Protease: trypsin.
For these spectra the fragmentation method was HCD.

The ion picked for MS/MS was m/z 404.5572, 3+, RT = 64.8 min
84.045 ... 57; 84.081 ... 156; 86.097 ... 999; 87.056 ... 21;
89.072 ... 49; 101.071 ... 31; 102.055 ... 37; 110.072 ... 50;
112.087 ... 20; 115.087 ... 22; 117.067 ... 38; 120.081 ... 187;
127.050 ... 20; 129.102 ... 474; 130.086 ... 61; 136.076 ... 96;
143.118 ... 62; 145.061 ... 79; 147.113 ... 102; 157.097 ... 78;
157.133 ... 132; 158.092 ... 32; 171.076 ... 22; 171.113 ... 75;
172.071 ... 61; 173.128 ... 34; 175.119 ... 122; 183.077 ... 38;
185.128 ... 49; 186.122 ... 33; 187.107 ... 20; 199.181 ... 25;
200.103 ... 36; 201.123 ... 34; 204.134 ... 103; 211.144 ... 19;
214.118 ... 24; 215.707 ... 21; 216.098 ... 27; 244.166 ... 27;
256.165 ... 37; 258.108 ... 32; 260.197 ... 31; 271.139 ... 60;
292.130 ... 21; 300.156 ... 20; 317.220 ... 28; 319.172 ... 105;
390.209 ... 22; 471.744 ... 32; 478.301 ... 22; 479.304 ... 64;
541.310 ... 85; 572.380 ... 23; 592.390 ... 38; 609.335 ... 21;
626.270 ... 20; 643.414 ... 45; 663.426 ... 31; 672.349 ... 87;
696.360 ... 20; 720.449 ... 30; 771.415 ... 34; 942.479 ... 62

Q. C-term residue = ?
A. Lysine, written K.

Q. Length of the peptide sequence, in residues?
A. Number of residues: 12.

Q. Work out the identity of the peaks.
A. y1+ at 147.113, y2+ at 204.134, y3+ at 317.220, y5+ at 541.310, y6+ at 672.349, y7+ at 771.415, y9+ at 942.479, y9++ at 471.744, b2+ at 171.113, y1-H2O+ at 129.102, y1-NH3+ at 130.086, y2-H2O+ at 186.122, y2-NH3+ at 187.107, a2+ at 143.118, int(GVG) at 214.118, int(VGN) at 271.139, immonium K-NH3 at 84.081, immonium L/I at 86.097, immonium N at 87.056, immonium H at 110.072

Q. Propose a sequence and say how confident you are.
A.
- LGVGNVMHSIGK (prob. 99%)

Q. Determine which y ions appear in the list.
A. y1, y2, y3, y5, y6, y7 and y9.

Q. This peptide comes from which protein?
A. Photosystem I reaction center subunit II (psaD, G9FI62, Phaeocystis antarctica), residues 114 to 125; number of other genes with the same peptide: 1.